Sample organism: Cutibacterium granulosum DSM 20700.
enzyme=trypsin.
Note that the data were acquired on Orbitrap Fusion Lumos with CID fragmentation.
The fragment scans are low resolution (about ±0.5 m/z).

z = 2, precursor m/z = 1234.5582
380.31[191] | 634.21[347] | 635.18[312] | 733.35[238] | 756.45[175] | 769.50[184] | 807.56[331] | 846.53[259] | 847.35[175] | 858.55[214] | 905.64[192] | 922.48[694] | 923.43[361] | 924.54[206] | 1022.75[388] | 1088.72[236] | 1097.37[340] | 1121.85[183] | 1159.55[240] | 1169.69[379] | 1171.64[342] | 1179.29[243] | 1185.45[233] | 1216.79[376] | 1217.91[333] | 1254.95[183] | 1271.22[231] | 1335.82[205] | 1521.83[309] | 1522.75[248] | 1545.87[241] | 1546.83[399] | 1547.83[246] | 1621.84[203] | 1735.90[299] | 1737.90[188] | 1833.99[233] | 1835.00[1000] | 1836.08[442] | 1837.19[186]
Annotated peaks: [(634.21, "y6"), (733.35, "y7"), (846.53, "y8"), (1545.87, "y15"), (1097.37, "y20^2+"), (807.56, "b7"), (922.48, "b8"), (1621.84, "b15"), (1833.99, "b17"), (1088.72, "y20-18^2+"), (847.35, "y8 isotope"), (923.43, "b8 isotope")]
Shortlist:
#1 TGDRFTEDPATDTLTLVGEGEEN at M+1, doubtful
#2 TGDRFTEDPATDTLTLVGEGEEN(deam), doubtful
Observed mass: 2467.102 Da (M+1 peak)